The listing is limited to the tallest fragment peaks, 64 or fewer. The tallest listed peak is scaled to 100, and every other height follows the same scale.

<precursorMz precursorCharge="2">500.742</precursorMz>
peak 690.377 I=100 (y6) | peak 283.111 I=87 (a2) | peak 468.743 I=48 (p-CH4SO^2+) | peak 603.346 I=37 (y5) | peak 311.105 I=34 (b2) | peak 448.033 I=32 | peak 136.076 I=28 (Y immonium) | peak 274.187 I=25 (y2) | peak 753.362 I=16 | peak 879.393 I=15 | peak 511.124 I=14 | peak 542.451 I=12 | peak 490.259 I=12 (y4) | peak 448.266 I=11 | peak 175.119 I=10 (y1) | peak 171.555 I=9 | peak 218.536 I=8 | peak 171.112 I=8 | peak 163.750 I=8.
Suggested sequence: M[Oxidation]YSISEVR
Probability correct: 0.99
PTMs: oxidation on M1; Elemental formula: C42H69N11O15S; Calculated monoisotopic mass: 999.4695 Da; Cleavages seen: 5 of 7

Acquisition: Source organism: Arabidopsis thaliana. Experimental condition: strain: Col-0; extract: anti-YFP co-immunoprecipitate. Enzyme: trypsin. Mass spectrometer used: Q Exactive. Where isotope peaks gave a fragment's charge, it was converted to its singly charged m/z.